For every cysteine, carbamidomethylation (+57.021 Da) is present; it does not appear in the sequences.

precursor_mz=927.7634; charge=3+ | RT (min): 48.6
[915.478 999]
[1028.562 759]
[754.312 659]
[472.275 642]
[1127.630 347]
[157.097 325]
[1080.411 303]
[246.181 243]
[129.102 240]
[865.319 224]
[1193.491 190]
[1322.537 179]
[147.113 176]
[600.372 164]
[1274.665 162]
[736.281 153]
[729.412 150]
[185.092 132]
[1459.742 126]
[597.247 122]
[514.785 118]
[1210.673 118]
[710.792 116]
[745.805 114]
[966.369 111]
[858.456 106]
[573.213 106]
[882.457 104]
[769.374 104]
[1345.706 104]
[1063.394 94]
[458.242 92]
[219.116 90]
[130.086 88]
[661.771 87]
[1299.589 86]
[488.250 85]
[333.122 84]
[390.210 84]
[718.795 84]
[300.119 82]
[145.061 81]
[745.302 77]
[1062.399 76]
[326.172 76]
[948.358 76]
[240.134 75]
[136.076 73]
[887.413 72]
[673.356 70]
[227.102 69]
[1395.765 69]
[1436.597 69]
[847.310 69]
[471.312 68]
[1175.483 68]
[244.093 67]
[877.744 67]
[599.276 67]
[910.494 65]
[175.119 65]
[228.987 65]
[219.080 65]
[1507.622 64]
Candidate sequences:
1. SPDGSEYETNLENAM(ox)VIGEEKPEVK, probability 0.55
2. PSDGSEYETNLENAM(ox)VIGEEKPEVK, probability 0.40
Observed mass: 2780.268 Da
Peak assignments for the first candidate: y8 915.478, y9 1028.562, y4 472.275, y10 1127.630, a2 157.097, b10 1080.411, y2 246.181, y1-H2O 129.102, b8 865.319, b11 1193.491, b12 1322.537, y1 147.113, y5 600.372, y11 1274.665, b7 736.281, y6 729.412, b2 185.092, y13 1459.742, y9 2+ 514.785, y11-CH4SO 1210.673, b9 966.369, y7 858.456, b6 573.213, y12 1345.706, b10-NH3 1063.394, y8 2+ 458.242, y1-NH3 130.086, NAM(ox) internal 333.122, b3 300.119, GS internal 145.061, b10-H2O 1062.399, PEV internal 326.172, b9-H2O 948.358, immonium Y 136.076, y12 2+ 673.356, PE internal 227.102, b8-H2O 847.310, b11-H2O 1175.483, EN internal 244.093, AM(ox) internal 219.080, b14 1507.622

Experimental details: Conditions of this sample: organism: Metallosphaera javensis and Candidatus Micrarchaeota ARM-1; material: whole cells; treatment: co-culture with symbiont ARM-1. Protein digestion was performed with trypsin. These are HCD spectra acquired on Orbitrap Exploris 480.